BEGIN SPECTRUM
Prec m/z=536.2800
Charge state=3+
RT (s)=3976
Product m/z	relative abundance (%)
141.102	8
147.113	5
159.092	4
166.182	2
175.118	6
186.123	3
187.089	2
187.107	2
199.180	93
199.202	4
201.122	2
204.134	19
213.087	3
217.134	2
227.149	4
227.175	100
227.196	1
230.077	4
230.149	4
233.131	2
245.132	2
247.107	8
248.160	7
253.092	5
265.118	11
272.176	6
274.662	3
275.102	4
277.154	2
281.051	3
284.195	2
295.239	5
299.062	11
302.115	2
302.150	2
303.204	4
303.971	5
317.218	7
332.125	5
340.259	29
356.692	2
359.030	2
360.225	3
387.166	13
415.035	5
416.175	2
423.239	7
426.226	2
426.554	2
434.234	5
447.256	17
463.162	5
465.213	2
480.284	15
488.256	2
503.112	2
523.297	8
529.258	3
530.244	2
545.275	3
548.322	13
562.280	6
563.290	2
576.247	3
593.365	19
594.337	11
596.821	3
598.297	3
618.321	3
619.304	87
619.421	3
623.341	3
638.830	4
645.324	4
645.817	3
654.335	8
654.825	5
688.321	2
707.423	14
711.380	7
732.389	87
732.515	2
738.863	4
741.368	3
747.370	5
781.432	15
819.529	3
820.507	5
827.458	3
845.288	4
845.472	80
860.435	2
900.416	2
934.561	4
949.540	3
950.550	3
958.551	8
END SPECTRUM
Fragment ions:
175.118	y1 +R
523.297	y4 +GYK
594.337	y5 +A
707.423	y6 +L
820.507	y7 +I
949.540	y8 +E
596.821	y10²⁺ +NE
654.335	y11²⁺ +D
747.370	y12²⁺ +W
900.416	b7
645.324	y11-H2O²⁺
645.817	y11-NH3²⁺
738.863	y12-NH3²⁺
272.176	a2
159.092	immonium W
950.550	y8 13C
Putative peptide: IWDNEEILAGYKR
Conf.: 90%
Matched intensity: 10% | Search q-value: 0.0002 | Observed mass: 1605.818 Da | Residues whose order the peaks leave open: N4-E5, G10-K12

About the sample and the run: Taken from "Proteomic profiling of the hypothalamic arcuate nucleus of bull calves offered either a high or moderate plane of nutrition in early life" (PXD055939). The sample originates from Bos taurus. Conditions of this sample: material: hypothalamic arcuate nucleus. Digest: trypsin. How were the spectra acquired? On Q Exactive HF, using HCD.